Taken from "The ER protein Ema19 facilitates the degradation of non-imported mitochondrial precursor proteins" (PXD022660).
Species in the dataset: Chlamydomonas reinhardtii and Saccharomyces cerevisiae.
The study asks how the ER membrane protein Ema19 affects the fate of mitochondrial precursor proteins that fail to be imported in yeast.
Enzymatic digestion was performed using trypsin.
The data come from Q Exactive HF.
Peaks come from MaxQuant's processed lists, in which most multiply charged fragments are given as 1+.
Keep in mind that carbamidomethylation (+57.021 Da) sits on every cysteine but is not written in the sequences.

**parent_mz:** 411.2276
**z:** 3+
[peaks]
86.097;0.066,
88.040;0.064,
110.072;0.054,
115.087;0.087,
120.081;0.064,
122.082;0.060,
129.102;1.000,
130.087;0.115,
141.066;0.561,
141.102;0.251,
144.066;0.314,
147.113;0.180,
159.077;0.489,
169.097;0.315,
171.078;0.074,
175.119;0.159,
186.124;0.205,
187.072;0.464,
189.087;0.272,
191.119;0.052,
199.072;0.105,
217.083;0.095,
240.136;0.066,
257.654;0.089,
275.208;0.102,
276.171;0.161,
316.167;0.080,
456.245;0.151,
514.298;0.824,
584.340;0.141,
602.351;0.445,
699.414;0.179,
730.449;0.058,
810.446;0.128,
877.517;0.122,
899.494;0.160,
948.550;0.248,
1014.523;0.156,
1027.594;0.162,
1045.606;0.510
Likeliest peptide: ADPAFKPTEKK - 99%
Molecular formula: C56H90N14O17
Calculated monoisotopic mass: 1230.6608 Da
Intensity explained: 67%
Cleavages seen: 7 of 10
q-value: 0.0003
Taxon: Saccharomyces cerevisiae
Measured neutral mass: 1230.661 Da
Order taken from the database: A1-D2, P7-E9
Labelled peaks:
m/z 147.113: y1
m/z 275.208: y2
m/z 602.351: y5
m/z 730.449: y6
m/z 877.517: y7
m/z 948.550: y8
m/z 1045.606: y9
m/z 187.072: b2
m/z 129.102: y1-H2O
m/z 130.087: y1-NH3
m/z 584.340: y5-H2O
m/z 1027.594: y9-H2O
m/z 514.298: y9-H2O(2+)
m/z 159.077: a2
m/z 141.102: internal PA-CO
m/z 169.097: internal PA
m/z 276.171: internal FK
m/z 316.167: internal PAF
m/z 456.245: internal KPTE
m/z 88.040: D immonium
m/z 120.081: F immonium